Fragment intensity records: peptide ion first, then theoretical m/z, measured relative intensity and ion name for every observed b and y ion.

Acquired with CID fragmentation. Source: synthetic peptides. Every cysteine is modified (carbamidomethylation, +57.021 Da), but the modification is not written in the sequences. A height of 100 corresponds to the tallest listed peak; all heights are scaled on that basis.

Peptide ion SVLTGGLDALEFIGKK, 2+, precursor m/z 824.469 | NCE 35
300.192,"4"(b3)  332.229,"13"(y3)  401.239,"5"(b4)  445.313,"9"(y4)  458.261,"2"(b5)
515.282,"3"(b6)  567.332,"2"(y10++)  592.382,"25"(y5)  595.843,"4"(y11++)  624.353,"10"(y12++)
628.366,"5"(b7)  674.877,"63"(y13++)  721.424,"20"(y6)  731.419,"100"(y14++)  743.393,"9"(b8)
780.953,"3"(y15++)  814.430,"3"(b9)  834.508,"13"(y7)  905.545,"40"(y8)  927.515,"3"(b10)
1020.572,"48"(y9)  1056.557,"4"(b11)  1133.656,"13"(y10)  1190.678,"24"(y11)  1203.626,"4"(b12)
1247.699,"47"(y12)  1316.710,"4"(b13)  1348.747,"27"(y13)  1373.731,"1"(b14)  1461.831,"7"(y14)
1501.826,"2"(b15)

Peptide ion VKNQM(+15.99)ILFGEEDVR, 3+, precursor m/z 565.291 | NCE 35
175.119,"4"(y1)  228.171,"3"(b2)  274.187,"24"(y2)  309.157,"2"(b5++)  324.153,"2"(y5++)
352.664,"6"(y6++)  365.699,"11"(b6++)  389.214,"11"(y3)  422.241,"37"(b7++)  426.198,"54"(y7++)
470.272,"2"(b4)  482.740,"12"(y8++)  495.776,"30"(b8++)  518.257,"26"(y4)  524.286,"14"(b9++)
539.282,"8"(y9++)  588.808,"14"(b10++)  612.800,"3"(y10++)  617.308,"8"(b5)  647.299,"24"(y5)
653.329,"18"(b11++)  676.829,"3"(y11++)  704.321,"100"(y6)  710.842,"47"(b12++)  730.392,"49"(b6)
733.851,"5"(y12++)  760.377,"7"(b13++)  797.898,"3"(y13++)  843.476,"34"(b7)  851.389,"97"(y7)
964.473,"6"(y8)  990.544,"7"(b8)  1047.566,"2"(b9)

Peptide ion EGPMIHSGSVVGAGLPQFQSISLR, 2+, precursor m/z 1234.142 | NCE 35
375.235,"3"(y3)  488.319,"1"(y4)  575.351,"5"(y5)  665.308,"8"(b6)  703.410,"3"(y6)
752.340,"5"(b7)  809.361,"3"(b8)  850.478,"9"(y7)  896.393,"4"(b9)  970.521,"27"(y19++)
978.537,"6"(y8)  995.461,"10"(b10)  1027.063,"6"(y20++)  1075.589,"100"(y9)  1094.530,"22"(b11)
1141.110,"12"(y22++)  1151.551,"6"(b12)  1169.620,"17"(y23++)  1188.674,"10"(y10)  1222.589,"9"(b13)
1245.695,"36"(y11)  1279.610,"5"(b14)  1316.732,"14"(y12)  1373.754,"63"(y13)  1392.694,"32"(b15)
1472.822,"35"(y14)  1571.890,"8"(y15)  1617.805,"2"(b17)  1658.922,"6"(y16)  1715.944,"19"(y17)
1764.874,"2"(b18)  1802.976,"26"(y18)  1892.932,"2"(b19)  1940.035,"14"(y19)

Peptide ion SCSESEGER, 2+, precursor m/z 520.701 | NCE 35
175.119,"3"(y1)  248.070,"27"(b2)  304.162,"2"(y2)  335.102,"5"(b3)  361.183,"10"(y3)
397.170,"1"(y7++)  464.145,"8"(b4)  477.185,"10"(y8++)  490.226,"11"(y4)  551.177,"3"(b5)
577.258,"21"(y5)  680.219,"3"(b6)  706.300,"15"(y6)  737.241,"1"(b7)  793.332,"100"(y7)
866.283,"3"(b8)

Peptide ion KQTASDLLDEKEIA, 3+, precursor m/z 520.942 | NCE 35
203.139,"1"(y2)  352.677,"2"(y6++)  372.698,"2"(b7++)  409.219,"4"(y7++)  429.246,"9"(b4)
460.277,"2"(y4)  486.753,"4"(b9++)  551.275,"2"(b10++)  589.319,"3"(y5)  615.322,"2"(b11++)
631.305,"2"(b6)  679.844,"44"(b12++)  704.346,"15"(y6)  716.862,"1"(y13++)  736.386,"100"(b13++)
744.389,"8"(b7)  817.430,"2"(y7)  857.473,"2"(b8)

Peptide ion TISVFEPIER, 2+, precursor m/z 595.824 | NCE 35
175.119,"2"(y1)  215.139,"27"(b2)  302.171,"8"(b3)  304.162,"2"(y2)  395.708,"6"(y6++)
401.239,"7"(b4)  417.246,"3"(y3)  445.243,"4"(y7++)  488.759,"33"(y8++)  514.298,"33"(y4)
548.308,"9"(b5)  643.341,"36"(y5)  677.350,"8"(b6)  790.409,"83"(y6)  889.478,"13"(y7)
976.510,"100"(y8)  1016.530,"2"(b9)

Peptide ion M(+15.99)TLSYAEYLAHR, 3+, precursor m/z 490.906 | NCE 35
156.593,"2"(y2++)  175.119,"22"(y1)  249.090,"18"(b2)  312.178,"11"(y2)  330.185,"20"(y5++)
362.174,"6"(b3)  383.215,"31"(y3)  394.706,"5"(y6++)  430.225,"22"(y7++)  449.206,"8"(b4)
496.299,"12"(y4)  511.756,"28"(y8++)  555.272,"46"(y9++)  612.270,"100"(b5)  648.800,"3"(b11++)
659.362,"11"(y5)  662.338,"23"(y11++)  683.307,"2"(b6)  788.405,"3"(y6)  812.349,"5"(b7)
975.413,"3"(b8)

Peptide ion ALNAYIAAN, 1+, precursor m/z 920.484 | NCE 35
370.208,"1"(b4)  388.219,"3"(y4)  533.272,"13"(b5)  551.282,"2"(y5)  622.320,"2"(y6)
646.356,"35"(b6)  717.393,"33"(b7)  736.362,"3"(y7)  788.430,"100"(b8)  849.446,"1"(y8)